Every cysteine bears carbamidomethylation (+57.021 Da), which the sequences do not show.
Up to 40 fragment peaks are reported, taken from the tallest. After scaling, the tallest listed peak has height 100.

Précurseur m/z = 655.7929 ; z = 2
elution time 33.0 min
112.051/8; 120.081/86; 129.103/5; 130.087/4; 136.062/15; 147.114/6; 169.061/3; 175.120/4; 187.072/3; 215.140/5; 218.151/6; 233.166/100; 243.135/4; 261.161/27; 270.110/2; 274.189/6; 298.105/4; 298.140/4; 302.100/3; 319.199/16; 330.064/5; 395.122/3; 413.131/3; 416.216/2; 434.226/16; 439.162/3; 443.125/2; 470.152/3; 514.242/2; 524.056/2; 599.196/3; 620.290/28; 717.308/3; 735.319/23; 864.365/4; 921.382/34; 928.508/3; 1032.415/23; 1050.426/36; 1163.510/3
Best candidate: FLEGEDGEDTAK [secure, 99%]
Mods: none
Elemental formula: C55H83N13O24
Theoretical neutral mass: 1309.5674 Da
Mass error: +2.9 ppm
Matched intensity: 86%
Organism: Homo sapiens
Observed mass: 1309.571 Da
Interpreted peaks: 120.081 [Imm-F]; 129.103 [y1-H2O]; 130.087 [y1-NH3]; 147.114 [y1]; 169.061 [EG-H2O internal]; 187.072 [EG internal]; 215.140 [LE-CO internal]; 218.151 [y2]; 233.166 [a2]; 243.135 [LE internal]; 261.161 [b2]; 302.100 [GED internal]; 319.199 [y3]; 416.216 [y4-H2O]; 434.226 [y4]; 620.290 [y6]; 717.308 [y7-H2O]; 735.319 [y7]; 864.365 [y8]; 921.382 [y9]; 1032.415 [y10-H2O]; 1050.426 [y10]; 1163.510 [y11]

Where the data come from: In terms of species, the sample is from Homo sapiens. Fragmentation was done with HCD.